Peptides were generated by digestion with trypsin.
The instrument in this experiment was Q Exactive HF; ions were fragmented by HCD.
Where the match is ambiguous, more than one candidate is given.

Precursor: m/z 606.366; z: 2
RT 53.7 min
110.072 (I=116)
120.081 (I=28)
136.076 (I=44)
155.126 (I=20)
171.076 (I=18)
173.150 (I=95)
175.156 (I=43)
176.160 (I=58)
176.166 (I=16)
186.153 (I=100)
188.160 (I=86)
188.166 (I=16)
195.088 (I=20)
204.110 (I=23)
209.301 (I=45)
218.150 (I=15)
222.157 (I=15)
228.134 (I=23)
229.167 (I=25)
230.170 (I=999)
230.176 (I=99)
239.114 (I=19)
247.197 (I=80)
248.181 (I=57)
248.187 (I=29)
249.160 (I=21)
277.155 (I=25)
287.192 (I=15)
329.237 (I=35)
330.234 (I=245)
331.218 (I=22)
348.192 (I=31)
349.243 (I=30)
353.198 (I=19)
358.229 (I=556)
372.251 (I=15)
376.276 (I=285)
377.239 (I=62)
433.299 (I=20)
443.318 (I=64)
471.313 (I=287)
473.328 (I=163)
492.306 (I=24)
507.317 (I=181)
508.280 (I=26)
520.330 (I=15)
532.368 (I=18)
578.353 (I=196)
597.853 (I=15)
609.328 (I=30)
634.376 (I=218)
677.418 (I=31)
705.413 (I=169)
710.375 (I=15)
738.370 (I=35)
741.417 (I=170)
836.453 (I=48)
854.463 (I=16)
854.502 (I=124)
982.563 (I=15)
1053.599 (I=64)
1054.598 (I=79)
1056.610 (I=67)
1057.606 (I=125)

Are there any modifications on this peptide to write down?
Yes. What should be reported: a TMT 6/10/11-plex tag on the N-terminus, oxidation on M4 and a TMT 6/10/11-plex tag on K7.

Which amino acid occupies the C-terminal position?
Lysine (K)

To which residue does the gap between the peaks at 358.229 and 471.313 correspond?
For a gap of 113.084, the match is leucine or isoleucine (L/I), with residue mass 113.084.

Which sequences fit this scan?
* [TMT6plex]-GALM[Oxidation]FAK[TMT6plex] (85%)
* none of these (15%)

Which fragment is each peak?
120.08 -> imm(F); 230.17 -> intact tag; 287.19 -> b(1); 330.23 -> a(2); 358.23 -> b(2); 376.28 -> y(1); 443.32 -> a(3); 471.31 -> b(3); 597.85 -> prec-NH3++; 677.42 -> y(4)-CH4SO; 741.42 -> y(4); 836.45 -> b(6); 854.50 -> y(5)

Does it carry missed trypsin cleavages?
Zero.

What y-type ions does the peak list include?
y1, y4 and y5.

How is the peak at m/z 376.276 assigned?
The m/z 376.276 peak is y(1), meaning the last residue (K), charge 1+.